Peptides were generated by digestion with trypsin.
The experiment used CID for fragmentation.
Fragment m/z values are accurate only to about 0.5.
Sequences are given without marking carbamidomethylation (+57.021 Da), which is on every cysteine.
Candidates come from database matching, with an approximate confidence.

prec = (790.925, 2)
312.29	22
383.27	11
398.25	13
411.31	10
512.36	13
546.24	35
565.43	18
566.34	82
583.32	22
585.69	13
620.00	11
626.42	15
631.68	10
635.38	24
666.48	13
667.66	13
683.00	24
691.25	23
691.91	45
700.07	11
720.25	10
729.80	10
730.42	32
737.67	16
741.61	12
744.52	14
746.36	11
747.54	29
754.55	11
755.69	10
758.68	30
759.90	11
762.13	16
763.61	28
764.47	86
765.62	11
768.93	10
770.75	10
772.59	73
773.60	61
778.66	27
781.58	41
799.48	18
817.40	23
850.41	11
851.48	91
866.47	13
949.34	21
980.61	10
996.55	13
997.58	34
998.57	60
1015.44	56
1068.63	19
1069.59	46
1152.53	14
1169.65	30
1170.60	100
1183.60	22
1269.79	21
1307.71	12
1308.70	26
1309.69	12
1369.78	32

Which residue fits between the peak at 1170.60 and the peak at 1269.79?
It works out to 99.19, which fits valine (V) (residue mass 99.07).

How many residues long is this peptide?
The peptide is 16 residues long.

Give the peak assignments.
y4	398.25
y6 +PA	566.34
y8 +PT	764.47
y9 +S	851.48
y10 +M[+15.9949]	998.57
y11 +A	1069.59
y12 +T	1170.60
y13 +V	1269.79
y13++	635.38
y14++ +L	691.91
y15++ +V	741.61
b3 +VVL	312.29
b4 +V	411.31
b5 +T	512.36
b6 +A	583.32
b7 +M[+15.9949]	730.42
b8 +S	817.40
b12	1183.60
b14 +GE	1369.78
b6-H2O	565.43
b8-H2O	799.48
b10-H2O	997.58
precursor-H2O++	781.58
y8 13C	765.62

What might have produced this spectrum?
VVLVTAM[+15.9949]SPTPAGEGK[+8.0142]
Reliability: secure
Next best: n/a

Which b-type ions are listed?
b3, b4, b5, b6, b7, b8, b12 and b14.

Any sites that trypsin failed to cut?
None were missed.

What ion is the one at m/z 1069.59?
That's y11 at m/z 1069.59, in other words the last 11 residues (AMSPTPAGEGK), charge 1+.

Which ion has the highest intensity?
The signal at m/z 1170.60 corresponds to y12, namely the last 12 residues (TAMSPTPAGEGK), charge 1+.